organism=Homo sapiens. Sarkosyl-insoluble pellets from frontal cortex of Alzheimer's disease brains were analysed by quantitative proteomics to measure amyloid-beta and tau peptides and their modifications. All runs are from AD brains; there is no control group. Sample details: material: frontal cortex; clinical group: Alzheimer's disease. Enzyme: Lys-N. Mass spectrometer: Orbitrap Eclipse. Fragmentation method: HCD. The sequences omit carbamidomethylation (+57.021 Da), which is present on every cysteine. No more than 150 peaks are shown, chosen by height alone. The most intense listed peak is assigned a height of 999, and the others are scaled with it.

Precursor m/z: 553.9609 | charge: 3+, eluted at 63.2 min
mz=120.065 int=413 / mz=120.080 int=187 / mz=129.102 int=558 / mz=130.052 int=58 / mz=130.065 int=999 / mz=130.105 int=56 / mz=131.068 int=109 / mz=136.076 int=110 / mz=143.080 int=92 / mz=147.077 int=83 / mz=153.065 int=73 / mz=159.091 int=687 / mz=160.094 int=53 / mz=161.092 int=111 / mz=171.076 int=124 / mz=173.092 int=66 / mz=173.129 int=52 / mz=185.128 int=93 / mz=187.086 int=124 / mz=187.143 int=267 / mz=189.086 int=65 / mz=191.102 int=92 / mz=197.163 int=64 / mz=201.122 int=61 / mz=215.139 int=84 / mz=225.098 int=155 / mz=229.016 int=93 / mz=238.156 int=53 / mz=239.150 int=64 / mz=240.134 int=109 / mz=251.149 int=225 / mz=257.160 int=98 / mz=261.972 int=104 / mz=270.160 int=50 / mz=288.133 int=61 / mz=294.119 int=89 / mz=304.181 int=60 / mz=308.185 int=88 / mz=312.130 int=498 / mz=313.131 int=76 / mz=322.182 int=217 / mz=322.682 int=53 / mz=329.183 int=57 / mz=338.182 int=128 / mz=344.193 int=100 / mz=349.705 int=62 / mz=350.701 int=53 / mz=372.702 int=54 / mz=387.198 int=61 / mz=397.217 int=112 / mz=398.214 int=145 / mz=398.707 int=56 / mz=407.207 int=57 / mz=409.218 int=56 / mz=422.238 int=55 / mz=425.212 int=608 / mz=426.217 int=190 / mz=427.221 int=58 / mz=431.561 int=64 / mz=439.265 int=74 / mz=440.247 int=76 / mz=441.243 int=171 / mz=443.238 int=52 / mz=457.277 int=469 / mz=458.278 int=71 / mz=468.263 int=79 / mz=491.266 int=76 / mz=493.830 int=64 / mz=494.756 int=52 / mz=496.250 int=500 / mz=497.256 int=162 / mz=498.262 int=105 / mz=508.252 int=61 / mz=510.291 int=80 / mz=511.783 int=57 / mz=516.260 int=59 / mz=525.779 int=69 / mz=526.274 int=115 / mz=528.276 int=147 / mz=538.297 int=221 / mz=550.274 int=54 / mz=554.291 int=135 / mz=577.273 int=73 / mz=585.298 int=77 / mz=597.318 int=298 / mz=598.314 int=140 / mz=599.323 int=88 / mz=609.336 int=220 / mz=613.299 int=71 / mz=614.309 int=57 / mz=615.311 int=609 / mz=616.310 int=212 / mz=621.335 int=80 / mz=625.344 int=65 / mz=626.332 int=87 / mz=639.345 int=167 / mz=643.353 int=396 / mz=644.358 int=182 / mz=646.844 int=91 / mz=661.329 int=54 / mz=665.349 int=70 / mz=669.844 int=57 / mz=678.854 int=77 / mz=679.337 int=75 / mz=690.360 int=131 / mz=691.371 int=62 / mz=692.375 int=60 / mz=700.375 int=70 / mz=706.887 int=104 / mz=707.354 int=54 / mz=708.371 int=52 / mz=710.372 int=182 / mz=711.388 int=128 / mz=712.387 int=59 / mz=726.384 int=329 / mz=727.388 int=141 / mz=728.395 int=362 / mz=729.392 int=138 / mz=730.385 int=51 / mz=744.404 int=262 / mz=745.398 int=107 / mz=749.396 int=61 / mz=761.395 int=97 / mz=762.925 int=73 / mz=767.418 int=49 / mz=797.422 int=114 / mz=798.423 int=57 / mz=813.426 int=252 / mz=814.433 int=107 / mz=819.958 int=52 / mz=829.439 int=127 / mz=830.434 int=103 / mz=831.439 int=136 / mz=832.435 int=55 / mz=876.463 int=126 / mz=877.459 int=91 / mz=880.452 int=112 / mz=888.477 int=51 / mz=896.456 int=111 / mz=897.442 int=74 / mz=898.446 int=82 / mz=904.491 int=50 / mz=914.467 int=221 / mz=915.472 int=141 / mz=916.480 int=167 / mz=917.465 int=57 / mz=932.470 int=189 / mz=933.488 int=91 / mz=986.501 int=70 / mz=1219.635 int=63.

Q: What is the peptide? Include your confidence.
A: KQSIWTSTISSHLAT
Estimated probability: 0.99
Competing matches: none in contention

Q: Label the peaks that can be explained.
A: 120.07 y_1 | 120.08 b_2-H2O^2 | 159.09 Imm-W | 160.09 Imm-W isotope | 161.09 internal-TS-CO | 171.08 internal-TS-H2O | 173.09 y_2-H2O | 173.13 internal-SI-CO | 185.13 internal-LA | 187.14 internal-TI-CO | 189.09 internal-TS | 191.10 y_2 | 201.12 internal-SI | 215.14 internal-TI | 225.10 internal-SH | 239.15 b_2-H2O | 240.13 b_2-NH3 | 251.15 internal-HL | 257.16 b_2 | 288.13 internal-WT | 294.12 internal-SSH-H2O | 304.18 y_3 | 312.13 internal-SSH | 313.13 internal-SSH isotope | 322.18 b_5^2 | 322.68 b_5^2 isotope | 329.18 internal-QSI | 338.18 internal-SHL | 344.19 b_3 | 372.70 b_6^2 | 409.22 internal-SHLA | 425.21 internal-ISSH | 426.22 internal-ISSH isotope | 427.22 internal-ISSH 2nd isotope | 439.27 b_4-H2O | 440.25 b_4-NH3 | 441.24 y_4 | 457.28 b_4 | 458.28 b_4 isotope | 528.28 y_5 | 615.31 y_6 | 616.31 y_6 isotope | 625.34 b_5-H2O | 626.33 b_5-NH3 | 643.35 b_5 | 644.36 b_5 isotope | 669.84 b_12-H2O^2 | 678.85 b_12^2 | 710.37 y_7-H2O | 726.38 b_6-H2O | 727.39 b_6-H2O isotope | 728.40 y_7 | 729.39 y_7 isotope | 744.40 b_6 | 813.43 b_7-H2O | 814.43 b_7-H2O isotope | 829.44 y_8 | 830.43 precursor^2 | 831.44 b_7 | 832.44 b_7 isotope | 898.45 y_9-H2O | 904.49 a_8 | 914.47 b_8-H2O | 915.47 b_8-H2O isotope | 916.48 y_9 | 932.47 b_8 | 1219.64 b_11